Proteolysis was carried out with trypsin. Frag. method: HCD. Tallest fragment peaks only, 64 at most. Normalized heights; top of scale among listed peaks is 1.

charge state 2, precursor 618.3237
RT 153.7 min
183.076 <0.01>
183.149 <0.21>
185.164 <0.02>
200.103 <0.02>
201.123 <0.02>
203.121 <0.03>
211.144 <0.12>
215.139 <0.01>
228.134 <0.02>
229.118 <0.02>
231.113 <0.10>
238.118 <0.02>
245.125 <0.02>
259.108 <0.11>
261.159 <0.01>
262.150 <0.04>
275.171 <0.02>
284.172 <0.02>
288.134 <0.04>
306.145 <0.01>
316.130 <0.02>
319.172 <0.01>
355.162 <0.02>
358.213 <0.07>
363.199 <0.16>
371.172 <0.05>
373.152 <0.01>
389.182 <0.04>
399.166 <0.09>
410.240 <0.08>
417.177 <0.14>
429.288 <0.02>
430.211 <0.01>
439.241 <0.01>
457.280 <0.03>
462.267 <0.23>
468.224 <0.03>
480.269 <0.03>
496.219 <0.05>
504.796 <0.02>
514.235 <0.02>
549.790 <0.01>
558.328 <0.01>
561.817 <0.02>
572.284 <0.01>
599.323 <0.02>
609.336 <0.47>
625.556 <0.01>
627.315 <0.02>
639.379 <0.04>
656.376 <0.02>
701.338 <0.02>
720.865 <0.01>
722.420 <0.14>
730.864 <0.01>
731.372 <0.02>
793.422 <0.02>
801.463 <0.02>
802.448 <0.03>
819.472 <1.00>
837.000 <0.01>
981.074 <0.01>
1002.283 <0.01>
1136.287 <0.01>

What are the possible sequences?
[Gln->pyro-Glu]-QFGTPLFVTSR
ID confidence: confident, 99%

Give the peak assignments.
262.150 is y2, 363.199 is y3, 462.267 is y4, 609.336 is y5, 722.420 is y6, 819.472 is y7, 410.240 is y7++, 259.108 is b2, 316.130 is b3, 417.177 is b4, 514.235 is b5, 627.315 is b6, 245.125 is y2-NH3, 801.463 is y7-H2O, 802.448 is y7-NH3, 480.269 is y9-H2O++, 399.166 is b4-H2O, 496.219 is b5-H2O, 231.113 is a2, 288.134 is a3, 389.182 is a4, 599.323 is a6, 183.149 is int(PL-CO), 201.123 is int(VT), 211.144 is int(PL), 261.159 is int(LF), 306.145 is int(FGT), 358.213 is int(PLF), 457.280 is int(PLFV), 558.328 is int(PLFVT)

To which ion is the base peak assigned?
m/z 819.472 = y7; the last 7 residues (PLFVTSR), charge 1+.